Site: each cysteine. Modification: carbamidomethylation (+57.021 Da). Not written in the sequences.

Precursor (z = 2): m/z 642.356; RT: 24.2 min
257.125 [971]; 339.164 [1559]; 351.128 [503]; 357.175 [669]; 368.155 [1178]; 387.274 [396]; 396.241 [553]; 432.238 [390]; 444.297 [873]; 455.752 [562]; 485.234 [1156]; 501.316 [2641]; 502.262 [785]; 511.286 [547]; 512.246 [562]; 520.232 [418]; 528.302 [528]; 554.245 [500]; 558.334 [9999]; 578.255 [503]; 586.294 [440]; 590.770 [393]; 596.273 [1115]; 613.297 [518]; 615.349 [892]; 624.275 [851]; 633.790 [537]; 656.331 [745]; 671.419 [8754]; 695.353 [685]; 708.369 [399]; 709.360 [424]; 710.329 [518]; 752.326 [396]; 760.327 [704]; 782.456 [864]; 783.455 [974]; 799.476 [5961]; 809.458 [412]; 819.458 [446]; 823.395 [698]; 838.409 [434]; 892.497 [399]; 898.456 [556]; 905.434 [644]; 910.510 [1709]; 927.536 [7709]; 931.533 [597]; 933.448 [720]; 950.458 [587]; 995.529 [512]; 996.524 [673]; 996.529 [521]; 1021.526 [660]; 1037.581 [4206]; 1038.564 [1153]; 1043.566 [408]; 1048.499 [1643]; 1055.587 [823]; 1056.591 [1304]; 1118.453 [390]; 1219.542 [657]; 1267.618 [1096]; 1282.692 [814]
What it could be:
1) EVQQQLGGGIVR | 0.99
Mods: none; Chemical formula: C54H94N18O18; Theoretical neutral mass: 1282.6993 Da; Intensity explained: 62%; Bond coverage: 8 of 11; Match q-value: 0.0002; Residues whose order the peaks leave open: E1-V2, I10-R12
Fragment ions:
558.334: y6
671.419: y7
927.536: y9
799.476: y8
501.316: y5
910.510: y9-NH3
339.164: b3-H2O
485.234: b4
1038.564: y10-NH3
596.273: b5-NH3
257.125: internal-QQ
444.297: y4
782.456: y8-NH3
1055.587: y10
823.395: b8-NH3
357.175: b3
455.752: y9-NH3^2
528.302: y10^2
613.297: b5
709.360: b6-NH3
708.369: b6-H2O
387.274: y3

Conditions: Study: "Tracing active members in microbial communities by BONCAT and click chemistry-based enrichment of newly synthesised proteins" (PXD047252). Species in the dataset: Saccharomyces cerevisiae and Escherichia coli str. K-12 substr. W3110. Sample conditions: extract: newly synthesised protein eluate (amino acid-blocked streptavidin beads). Digestion protease: trypsin. Instrument = Bruker Daltonics timsTOF series.